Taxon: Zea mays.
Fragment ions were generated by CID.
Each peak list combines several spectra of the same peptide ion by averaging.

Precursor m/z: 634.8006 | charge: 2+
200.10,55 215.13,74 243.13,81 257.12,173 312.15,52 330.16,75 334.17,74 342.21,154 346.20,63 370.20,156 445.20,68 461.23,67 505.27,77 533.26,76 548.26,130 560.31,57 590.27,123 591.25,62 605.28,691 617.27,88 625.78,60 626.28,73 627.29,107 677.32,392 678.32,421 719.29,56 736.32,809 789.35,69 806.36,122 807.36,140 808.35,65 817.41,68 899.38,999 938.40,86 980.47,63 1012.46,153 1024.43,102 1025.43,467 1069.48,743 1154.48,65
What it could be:
1) AQGLYMGSDQAK - 0.99
Modifications: none
Stretches of unproven order: A1-Q2, Q10-K12
Labelled peaks:
* 899.38 = y8
* 736.32 = y7
* 1069.48 = y10
* 605.28 = y6
* 257.12 = b3
* 370.20 = b4
* 342.21 = a4
* 1012.46 = y9
* 548.26 = y5
* 590.27 = y11-H2O++
* 505.27 = a5
* 533.26 = b5
* 334.17 = int. GLY
* 626.28 = p-NH3++
* 461.23 = y4
* 808.35 = b8
* 346.20 = y3
* 625.78 = p-H2O++
* 719.29 = y7-NH3
* 200.10 = b2